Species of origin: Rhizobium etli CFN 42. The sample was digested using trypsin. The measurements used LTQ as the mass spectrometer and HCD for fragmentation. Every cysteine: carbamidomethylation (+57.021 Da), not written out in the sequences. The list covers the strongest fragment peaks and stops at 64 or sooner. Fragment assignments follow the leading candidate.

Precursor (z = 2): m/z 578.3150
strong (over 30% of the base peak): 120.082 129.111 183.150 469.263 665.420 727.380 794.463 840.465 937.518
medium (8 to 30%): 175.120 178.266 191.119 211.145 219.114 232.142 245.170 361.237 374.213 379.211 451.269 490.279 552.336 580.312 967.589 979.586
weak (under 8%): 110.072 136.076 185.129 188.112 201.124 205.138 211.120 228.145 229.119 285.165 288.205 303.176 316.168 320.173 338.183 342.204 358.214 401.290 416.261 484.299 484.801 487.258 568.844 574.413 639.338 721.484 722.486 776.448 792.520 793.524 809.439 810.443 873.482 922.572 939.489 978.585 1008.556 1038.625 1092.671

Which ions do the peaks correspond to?
* 175.12 = y1 +R
* 338.18 = y2 +Y
* 451.27 = y3 +L
* 580.31 = y4 +E
* 727.38 = y5 +F
* 840.47 = y6 +L
* 937.52 = y7 +P
* 469.26 = y7++
* 1008.56 = y8 +A
* 219.11 = b2 +FA
* 316.17 = b3 +P
* 320.17 = y2-H2O
* 191.12 = a2
* 183.15 = internal PL-CO
* 211.15 = internal PL
* 358.21 = internal PLF
* 487.26 = internal PLFE
* 120.08 = immonium F
* 136.08 = immonium Y

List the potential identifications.
FAPLFELYR - very high, 99%

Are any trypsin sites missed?
No missed sites.